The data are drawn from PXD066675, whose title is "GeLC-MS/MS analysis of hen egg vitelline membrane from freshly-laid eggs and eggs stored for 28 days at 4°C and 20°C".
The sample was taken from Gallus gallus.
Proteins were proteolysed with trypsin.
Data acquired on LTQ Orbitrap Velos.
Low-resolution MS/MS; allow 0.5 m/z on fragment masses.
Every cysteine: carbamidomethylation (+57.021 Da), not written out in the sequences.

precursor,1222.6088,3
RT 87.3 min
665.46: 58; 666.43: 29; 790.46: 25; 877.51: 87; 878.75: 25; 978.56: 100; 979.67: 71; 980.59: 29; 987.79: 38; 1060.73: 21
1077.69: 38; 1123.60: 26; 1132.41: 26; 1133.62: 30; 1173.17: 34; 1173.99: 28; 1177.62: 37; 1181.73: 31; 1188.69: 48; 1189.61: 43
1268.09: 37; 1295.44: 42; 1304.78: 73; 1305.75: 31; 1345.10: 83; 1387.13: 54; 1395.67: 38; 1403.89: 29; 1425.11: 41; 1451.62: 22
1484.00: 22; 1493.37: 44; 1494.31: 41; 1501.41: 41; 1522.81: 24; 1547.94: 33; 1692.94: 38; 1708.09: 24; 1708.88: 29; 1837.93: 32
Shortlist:
1. HSSLNAAHNTVTFAAGLHECGSVVQVTPDTLIYR | 90%
Mods: only the fixed ones | Molecular formula: C159H249N47O51S | Theoretical neutral mass: 3664.8056 Da | Share of listed intensity explained: 75% | Backbone bonds with an ion: 14 of 33 | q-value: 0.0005 | Protein: Zona pellucida sperm-binding protein 3 (ZP3, P79762) | Protein positions: 92-125 | Order not fixed by the main ion series: H1-A7, N9-V11, T12-A14, G16-L17, H18-E19, G21-S22, V24-Q25, P28-D29, T30-R34
Fragment annotation: y5 = 665.46, y5 iso1 = 666.43, b16++ or a8 = 790.46, y7 = 877.51, y8 = 978.56, y8 iso1 = 979.67, y17++ = 987.79, y9 = 1077.69, b22++ = 1132.41, b23++ = 1181.73, y10-NH3 = 1188.69, y10-NH3 iso1 = 1189.61, y23++ = 1268.09, b25++ = 1295.44, y11 = 1304.78, y11 iso1 = 1305.75, b26++ = 1345.10, b27++ = 1395.67, y12 = 1403.89, y26++ = 1425.11, b14 = 1451.62, y27++ = 1493.37, b29++ = 1501.41, b15 = 1522.81, y14 = 1547.94, b17 = 1692.94, y15 = 1708.09